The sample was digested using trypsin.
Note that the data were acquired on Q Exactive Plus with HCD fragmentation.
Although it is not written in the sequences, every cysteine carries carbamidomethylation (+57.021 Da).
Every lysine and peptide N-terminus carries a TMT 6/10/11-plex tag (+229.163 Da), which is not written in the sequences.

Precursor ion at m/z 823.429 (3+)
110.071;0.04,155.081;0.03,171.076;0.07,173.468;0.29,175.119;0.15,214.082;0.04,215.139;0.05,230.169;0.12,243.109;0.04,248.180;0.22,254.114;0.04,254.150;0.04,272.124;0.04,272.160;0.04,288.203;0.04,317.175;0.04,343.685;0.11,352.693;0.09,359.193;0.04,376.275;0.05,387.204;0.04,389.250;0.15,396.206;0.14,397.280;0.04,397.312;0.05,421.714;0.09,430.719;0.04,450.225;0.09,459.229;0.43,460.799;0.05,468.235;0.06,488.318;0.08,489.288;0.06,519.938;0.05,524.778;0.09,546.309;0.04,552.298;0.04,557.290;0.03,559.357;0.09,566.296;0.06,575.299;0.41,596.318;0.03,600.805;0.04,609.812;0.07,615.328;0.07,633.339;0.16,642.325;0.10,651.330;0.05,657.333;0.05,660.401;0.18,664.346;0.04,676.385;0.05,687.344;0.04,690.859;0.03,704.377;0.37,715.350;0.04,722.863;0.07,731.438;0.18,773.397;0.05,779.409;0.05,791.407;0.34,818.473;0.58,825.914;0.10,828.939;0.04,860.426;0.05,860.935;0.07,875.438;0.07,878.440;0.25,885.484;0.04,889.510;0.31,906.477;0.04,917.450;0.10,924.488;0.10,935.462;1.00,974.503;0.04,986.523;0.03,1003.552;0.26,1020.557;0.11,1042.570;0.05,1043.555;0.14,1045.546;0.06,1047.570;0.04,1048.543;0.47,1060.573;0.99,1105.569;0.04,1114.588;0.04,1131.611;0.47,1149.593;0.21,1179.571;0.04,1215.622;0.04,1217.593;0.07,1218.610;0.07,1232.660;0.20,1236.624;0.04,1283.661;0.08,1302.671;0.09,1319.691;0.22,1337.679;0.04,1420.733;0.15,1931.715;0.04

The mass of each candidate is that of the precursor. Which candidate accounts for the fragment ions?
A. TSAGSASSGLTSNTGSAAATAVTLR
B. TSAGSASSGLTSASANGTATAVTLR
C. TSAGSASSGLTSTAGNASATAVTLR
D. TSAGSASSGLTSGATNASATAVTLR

C.

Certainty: 0.99
Fragment assignments: 175.12 y1 +R, 288.20 y2 +L, 389.25 y3 +T, 488.32 y4 +V, 559.36 y5 +A, 660.40 y6 +T, 731.44 y7 +A, 818.47 y8 +S, 889.51 y9 +A, 1003.55 y10 +N, 1060.57 y11 +G, 1131.61 y12 +A, 1232.66 y13 +T, 1319.69 y14 +S, 1420.73 y15 +T, 489.29 b3 +TSA, 546.31 b4 +G, 633.34 b5 +S, 704.38 b6 +A, 791.41 b7 +S, 878.44 b8 +S, 935.46 b9 +G, 1048.54 b10 +L, 1149.59 b11 +T, 1236.62 b12 +S, 1337.68 b13 +T, 986.52 y10-NH3, 1042.57 y11-H2O, 1043.56 y11-NH3, 1114.59 y12-NH3, 1215.62 y13-NH3, 1302.67 y14-NH3, 615.33 b5-H2O, 773.40 b7-H2O, 860.43 b8-H2O, 917.45 b9-H2O, 1218.61 b12-H2O, 676.39 a6, 1020.56 a10, 215.14 LT internal, 243.11 AGN internal, 254.15 GLT-H2O internal, 272.16 GLT internal, 359.19 SGLT internal, 230.17 whole tag